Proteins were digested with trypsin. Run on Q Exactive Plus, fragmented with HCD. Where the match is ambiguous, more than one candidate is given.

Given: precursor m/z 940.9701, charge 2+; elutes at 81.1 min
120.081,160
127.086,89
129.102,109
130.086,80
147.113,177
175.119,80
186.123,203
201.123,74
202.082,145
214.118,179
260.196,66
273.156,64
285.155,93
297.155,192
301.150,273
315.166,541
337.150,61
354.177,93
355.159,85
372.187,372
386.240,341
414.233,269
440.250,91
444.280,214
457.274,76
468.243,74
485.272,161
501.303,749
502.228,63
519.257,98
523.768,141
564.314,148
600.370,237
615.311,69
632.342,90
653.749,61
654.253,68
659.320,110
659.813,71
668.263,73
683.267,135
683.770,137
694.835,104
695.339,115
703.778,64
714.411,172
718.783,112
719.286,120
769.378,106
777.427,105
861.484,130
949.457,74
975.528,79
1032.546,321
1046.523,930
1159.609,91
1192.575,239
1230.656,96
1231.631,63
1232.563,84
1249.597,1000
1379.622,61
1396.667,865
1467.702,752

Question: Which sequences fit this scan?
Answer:
1. ISNVAFGC[+57.0215]GNFNVGPSLK, probability 99%

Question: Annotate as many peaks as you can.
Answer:
mz,ion
147.113,y1
260.196,y2
444.280,y4
501.303,y5
600.370,y6
714.411,y7
861.484,y8
975.528,y9
1032.546,y10
1192.575,y11
1249.597,y12
1396.667,y13
1467.702,y14
201.123,b2
315.166,b3
414.233,b4
485.272,b5
632.342,b6
129.102,y1-H2O
130.086,y1-NH3
1232.563,y12-NH3
297.155,b3-H2O
468.243,b5-NH3
615.311,b6-NH3
386.240,a4
457.274,a5
186.123,internal NV-CO
202.082,internal SN
214.118,internal NV
285.155,internal NVA
301.150,internal SNV
372.187,internal SNVA
120.081,Imm-F

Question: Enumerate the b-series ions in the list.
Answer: b2, b3, b4, b5 and b6.

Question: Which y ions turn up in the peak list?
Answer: y1, y2, y4, y5, y6, y7, y8, y9, y10, y11, y12, y13 and y14.

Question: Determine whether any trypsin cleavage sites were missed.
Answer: There are none.

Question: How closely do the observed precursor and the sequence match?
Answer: Error +0.3 ppm vs. calculated m/z 940.9698.